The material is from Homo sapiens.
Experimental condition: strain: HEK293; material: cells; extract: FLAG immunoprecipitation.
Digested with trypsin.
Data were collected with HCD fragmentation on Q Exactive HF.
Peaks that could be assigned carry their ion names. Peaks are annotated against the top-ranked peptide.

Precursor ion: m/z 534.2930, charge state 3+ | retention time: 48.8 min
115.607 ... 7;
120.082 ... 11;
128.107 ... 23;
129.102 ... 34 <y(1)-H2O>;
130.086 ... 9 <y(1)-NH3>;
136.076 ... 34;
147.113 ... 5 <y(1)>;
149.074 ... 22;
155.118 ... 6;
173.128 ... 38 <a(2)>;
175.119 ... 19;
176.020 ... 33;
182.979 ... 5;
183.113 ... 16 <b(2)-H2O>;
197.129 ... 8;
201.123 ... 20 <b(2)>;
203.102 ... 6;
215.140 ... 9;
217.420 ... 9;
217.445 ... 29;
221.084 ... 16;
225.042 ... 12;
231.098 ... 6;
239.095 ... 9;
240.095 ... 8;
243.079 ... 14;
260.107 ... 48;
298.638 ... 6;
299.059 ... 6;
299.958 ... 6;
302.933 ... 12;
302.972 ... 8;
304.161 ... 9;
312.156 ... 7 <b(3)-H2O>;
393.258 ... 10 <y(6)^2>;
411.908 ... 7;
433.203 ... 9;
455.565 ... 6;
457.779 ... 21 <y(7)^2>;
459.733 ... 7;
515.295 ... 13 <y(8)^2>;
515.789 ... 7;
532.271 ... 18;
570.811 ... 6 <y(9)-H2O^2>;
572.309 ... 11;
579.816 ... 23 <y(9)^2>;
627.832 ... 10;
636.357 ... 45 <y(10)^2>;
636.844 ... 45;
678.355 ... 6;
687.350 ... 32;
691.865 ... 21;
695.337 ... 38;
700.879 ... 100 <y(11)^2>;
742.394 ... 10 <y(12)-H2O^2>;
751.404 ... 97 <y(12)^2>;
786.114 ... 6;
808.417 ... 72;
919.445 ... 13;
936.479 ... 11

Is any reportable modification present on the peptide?
The answer is no.

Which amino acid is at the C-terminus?
K, lysine.

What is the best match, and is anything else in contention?
VTELEDEVRNLRK
Reliability: almost certain, 99%

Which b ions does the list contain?
b2.

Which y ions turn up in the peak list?
y1, y6, y7, y8, y9, y10, y11 and y12.

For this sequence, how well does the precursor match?
m/z (calc) = 534.2933; error = -0.5 ppm.